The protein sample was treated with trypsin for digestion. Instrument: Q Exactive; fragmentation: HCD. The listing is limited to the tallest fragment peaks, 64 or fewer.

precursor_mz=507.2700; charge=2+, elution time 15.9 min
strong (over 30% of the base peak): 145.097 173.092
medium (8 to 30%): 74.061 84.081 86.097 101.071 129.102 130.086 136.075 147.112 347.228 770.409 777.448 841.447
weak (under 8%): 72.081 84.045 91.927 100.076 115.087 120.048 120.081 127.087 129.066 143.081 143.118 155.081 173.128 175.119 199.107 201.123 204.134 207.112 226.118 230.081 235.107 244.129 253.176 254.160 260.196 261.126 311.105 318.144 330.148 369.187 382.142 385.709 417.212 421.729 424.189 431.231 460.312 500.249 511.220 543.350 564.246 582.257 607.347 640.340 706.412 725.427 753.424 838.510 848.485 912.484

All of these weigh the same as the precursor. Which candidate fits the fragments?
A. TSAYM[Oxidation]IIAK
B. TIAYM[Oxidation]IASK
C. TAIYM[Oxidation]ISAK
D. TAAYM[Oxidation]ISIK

TAAYM[Oxidation]ISIK, option D. Matched b and y ions: 2 for A, 2 for B, 4 for C and 11 for D.

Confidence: almost certain, 99%
Explained peaks: 74.061 [a1], 84.081 [immonium K-NH3], 86.097 [immonium L/I], 115.087 [internal AA-CO], 129.102 [y1-H2O], 130.086 [y1-NH3], 136.075 [immonium Y], 143.081 [internal AA], 145.097 [a2], 147.112 [y1], 155.081 [b2-H2O], 173.092 [b2], 173.128 [internal IS-CO], 201.123 [internal IS], 207.112 [internal AY-CO], 226.118 [b3-H2O], 235.107 [internal AY], 244.129 [b3], 260.196 [y2], 261.126 [internal M[Oxidation]I], 311.105 [internal YM[Oxidation]], 347.228 [y3], 382.142 [internal AYM[Oxidation]], 385.709 [y6++], 424.189 [internal YM[Oxidation]I], 460.312 [y4], 511.220 [internal YM[Oxidation]IS], 543.350 [y5-CH4SO], 607.347 [y5], 706.412 [y6-CH4SO], 770.409 [y6], 777.448 [y7-CH4SO], 841.447 [y7], 848.485 [y8-CH4SO], 912.484 [y8]